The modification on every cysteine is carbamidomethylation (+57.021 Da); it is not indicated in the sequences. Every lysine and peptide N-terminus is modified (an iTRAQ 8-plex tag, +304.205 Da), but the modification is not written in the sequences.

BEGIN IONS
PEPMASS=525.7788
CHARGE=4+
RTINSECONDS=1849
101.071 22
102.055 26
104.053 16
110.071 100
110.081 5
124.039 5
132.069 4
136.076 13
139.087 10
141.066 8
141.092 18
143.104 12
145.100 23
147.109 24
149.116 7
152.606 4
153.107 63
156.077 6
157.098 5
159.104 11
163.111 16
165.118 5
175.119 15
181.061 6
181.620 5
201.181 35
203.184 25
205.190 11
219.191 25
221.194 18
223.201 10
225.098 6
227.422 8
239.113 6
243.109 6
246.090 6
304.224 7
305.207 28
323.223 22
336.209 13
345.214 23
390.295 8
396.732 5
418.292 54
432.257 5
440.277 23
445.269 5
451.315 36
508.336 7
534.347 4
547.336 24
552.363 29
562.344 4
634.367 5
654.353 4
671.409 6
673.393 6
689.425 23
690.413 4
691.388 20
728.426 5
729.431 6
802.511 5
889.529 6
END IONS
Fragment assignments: imm. H 110.071 | b1 418.292 | y1 451.315 | y2 552.363 | imm. E 102.055 | b2 547.336 | y3(2+) 345.214 | y3 689.425 | imm. Q 101.071 | b4 691.388 | imm. M 104.053 | y3-18(2+) 336.209 | a1 390.295 | y3-18 671.409 | y5 889.529 | b3 634.367 | y4 802.511 | y5(2+) 445.269 | y2-18 534.347
Candidates, best first:
  LESGM(+15.99)QNMSIHTK [about even, 55%]
  LESGMQNM(+15.99)SIHTK [about even, 45%]
The peaks do not settle the modification site.
Observed mass: 2099.086 Da

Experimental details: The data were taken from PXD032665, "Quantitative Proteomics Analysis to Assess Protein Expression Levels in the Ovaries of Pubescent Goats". The biological material was derived from Capra hircus. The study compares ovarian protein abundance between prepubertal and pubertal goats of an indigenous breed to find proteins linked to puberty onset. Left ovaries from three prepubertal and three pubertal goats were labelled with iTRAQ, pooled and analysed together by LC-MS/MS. Conditions of this sample: strain: Anhui white goat; material: ovary; itraq mix: prepubertal and pubertal ovaries. The protease here was trypsin. Measurements were performed with Q Exactive HF as the instrument.